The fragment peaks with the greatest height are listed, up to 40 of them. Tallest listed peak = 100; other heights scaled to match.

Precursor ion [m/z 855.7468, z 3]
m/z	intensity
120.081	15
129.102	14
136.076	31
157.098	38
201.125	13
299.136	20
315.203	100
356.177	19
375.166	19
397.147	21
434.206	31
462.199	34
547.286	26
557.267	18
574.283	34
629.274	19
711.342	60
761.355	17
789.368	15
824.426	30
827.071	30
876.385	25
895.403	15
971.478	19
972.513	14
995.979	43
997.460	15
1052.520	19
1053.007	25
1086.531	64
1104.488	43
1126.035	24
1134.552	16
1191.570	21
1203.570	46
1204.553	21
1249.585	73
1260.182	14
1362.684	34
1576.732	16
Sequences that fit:
1. SPGGYLGEDIDVLYDFIHSGDPAK	98%
PTMs: none
Precursor mass error: +4.5 ppm
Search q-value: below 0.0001
Taxon: Cellulophaga lytica
Neutral mass: 2564.219 Da
Order not fixed by the main ion series: S1-G4, G7-E8, I10-D11, S19-D21, P22-K24
Identified fragments: 315.203 -> y3, 1249.585 -> y11, 1086.531 -> y10, 711.342 -> y7, 1203.570 -> b12, 995.979 -> y18 2+, 1104.488 -> b11, 157.098 -> a2, 1362.684 -> y12, 462.199 -> b5, 574.283 -> y6, 136.076 -> Imm-Y, 434.206 -> a5, 824.426 -> y8, 876.385 -> b9, 1126.035 -> b21 2+, 397.147 -> HSGD internal, 299.136 -> b4, 971.478 -> y9, 375.166 -> PGGY internal, 1052.520 -> y19 2+, 356.177 -> y7 2+, 557.267 -> b6-H2O, 761.355 -> b8, 1576.732 -> b15-H2O, 120.081 -> Imm-F, 129.102 -> y1-H2O, 201.125 -> y2-NH3

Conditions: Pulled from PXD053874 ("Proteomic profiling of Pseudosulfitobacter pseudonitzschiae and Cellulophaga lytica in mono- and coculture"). The study covers Cellulophaga lytica and Pseudosulfitobacter pseudonitzschiae. Protease for the digest: trypsin. Recorded with HCD fragmentation (instrument: Orbitrap Exploris 480).